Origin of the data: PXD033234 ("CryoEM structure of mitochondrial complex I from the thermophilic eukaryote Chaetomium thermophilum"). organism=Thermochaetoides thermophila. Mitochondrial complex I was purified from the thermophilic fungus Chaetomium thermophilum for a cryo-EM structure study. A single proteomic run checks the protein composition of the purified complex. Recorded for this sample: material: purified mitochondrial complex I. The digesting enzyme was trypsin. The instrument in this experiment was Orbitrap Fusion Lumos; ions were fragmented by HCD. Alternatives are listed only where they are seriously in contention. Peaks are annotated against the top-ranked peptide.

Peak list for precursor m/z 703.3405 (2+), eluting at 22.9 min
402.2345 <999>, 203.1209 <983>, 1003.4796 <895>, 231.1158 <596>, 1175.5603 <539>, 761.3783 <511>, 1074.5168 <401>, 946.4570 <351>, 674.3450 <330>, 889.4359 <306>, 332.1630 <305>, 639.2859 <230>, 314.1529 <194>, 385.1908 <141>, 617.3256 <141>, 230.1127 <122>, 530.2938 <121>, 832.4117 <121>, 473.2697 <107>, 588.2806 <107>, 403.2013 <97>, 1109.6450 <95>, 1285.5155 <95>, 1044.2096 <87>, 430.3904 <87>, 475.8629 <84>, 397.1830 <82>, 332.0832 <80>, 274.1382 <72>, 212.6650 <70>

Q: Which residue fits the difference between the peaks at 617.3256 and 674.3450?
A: A residue mass of 57.0215, that of glycine (G), matches the observed gap of 57.0194.

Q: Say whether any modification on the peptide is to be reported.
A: The answer is no.

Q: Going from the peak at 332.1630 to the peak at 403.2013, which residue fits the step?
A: The gap is 71.0383, which matches alanine (A), residue mass 71.0371.

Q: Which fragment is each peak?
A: a2 = 203.12, int TAG = 230.11, b2 = 231.12, b3-18 = 314.15, b3 = 332.16, b4-18 = 385.19, y4 = 402.23, b4 = 403.20, y5 = 473.27, y6 = 530.29, y15^2+ = 588.28, y7 = 617.33, y8 = 674.35, y9 = 761.38, y10 = 832.41, y11 = 889.44, y12 = 946.46, y13 = 1003.48, y14 = 1074.52, y15 = 1175.56

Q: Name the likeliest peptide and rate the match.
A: MVTAGGGASGSGAPSAK, 0.99

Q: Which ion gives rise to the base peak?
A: The identity of the m/z 402.2345 peak is y4: the last 4 residues (PSAK), charge 1+.